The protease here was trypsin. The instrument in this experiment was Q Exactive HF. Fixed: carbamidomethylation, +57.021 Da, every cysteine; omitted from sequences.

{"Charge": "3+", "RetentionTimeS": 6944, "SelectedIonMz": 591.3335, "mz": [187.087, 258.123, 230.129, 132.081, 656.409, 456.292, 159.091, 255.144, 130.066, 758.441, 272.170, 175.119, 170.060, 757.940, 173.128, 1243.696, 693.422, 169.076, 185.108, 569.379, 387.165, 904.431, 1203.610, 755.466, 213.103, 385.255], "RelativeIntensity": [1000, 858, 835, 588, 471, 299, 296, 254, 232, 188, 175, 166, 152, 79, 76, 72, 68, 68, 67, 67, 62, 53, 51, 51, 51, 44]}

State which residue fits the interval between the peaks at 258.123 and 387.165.
Gap: 129.042 | Match: glutamate (E) | Residue mass: 129.043

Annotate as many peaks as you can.
y1 175.119, y2 272.170, y3 385.255, y4 456.292, y5 569.379, y6 656.409, y7 755.466, y12^2 693.422, y13^2 757.940, b2 258.123, b3 387.165, b7 904.431, b10 1203.610, y2-17 255.144, a2 230.129, imm(W) 159.091

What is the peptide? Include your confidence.
AWEFVDRLVSLALPR - firm

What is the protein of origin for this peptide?
50S ribosomal protein L5 (rplE, A0ACD4B3S2, Microbacterium maritypicum), residues 108 to 122.

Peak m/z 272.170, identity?
m/z 272.170 is identified as y2, representing the last 2 residues (PR), charge 1+.

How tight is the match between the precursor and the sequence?
Against the calculated m/z of 591.3333, the error is +0.3 ppm.

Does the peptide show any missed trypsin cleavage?
1 in total, after R7.